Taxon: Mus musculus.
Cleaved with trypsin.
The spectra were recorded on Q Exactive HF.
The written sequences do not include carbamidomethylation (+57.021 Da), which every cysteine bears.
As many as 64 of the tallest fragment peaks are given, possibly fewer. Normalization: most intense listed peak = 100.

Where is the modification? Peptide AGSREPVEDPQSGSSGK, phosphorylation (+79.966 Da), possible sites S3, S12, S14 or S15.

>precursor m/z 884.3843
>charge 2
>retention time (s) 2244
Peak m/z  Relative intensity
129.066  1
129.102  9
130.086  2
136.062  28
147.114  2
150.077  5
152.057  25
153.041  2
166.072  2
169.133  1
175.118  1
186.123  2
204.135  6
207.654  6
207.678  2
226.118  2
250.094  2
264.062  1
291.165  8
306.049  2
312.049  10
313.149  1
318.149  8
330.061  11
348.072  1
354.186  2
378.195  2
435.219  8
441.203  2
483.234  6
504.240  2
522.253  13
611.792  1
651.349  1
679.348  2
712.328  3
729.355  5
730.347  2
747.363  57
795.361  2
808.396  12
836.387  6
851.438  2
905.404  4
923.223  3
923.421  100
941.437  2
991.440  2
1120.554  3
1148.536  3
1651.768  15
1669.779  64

The site is S3, that is, AGS(+79.97)REPVEDPQSGSSGK. The observation of y6 at 522.253, y8 at 747.363 and y10 at 991.440 is consistent with S3 and inconsistent with S12. Localization to S3 is in line with y5 at 435.219, y6 at 522.253 and y8 at 747.363; localization to S14 is not. S3 fits y5 at 435.219, y6 at 522.253 and y8 at 747.363; the alternative, S15, fails to.

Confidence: high
Assignments: b2 (129.066), y1-H2O (129.102), y1-NH3 (130.086), y1 (147.114), y2-H2O (186.123), y2 (204.135), int(PQ) (226.118), y3 (291.165), int(PQS) (313.149), b4-H3PO4 (354.186), y4 (378.195), y5 (435.219), b5-H3PO4 (483.234), y6-H2O (504.240), y6 (522.253), b7-H3PO4 (679.348), y8-H2O (729.355), y8-NH3 (730.347), y8 (747.363), b8-H3PO4 (808.396), b9-H3PO4 (923.421), y10 (991.440), b11-H3PO4 (1148.536)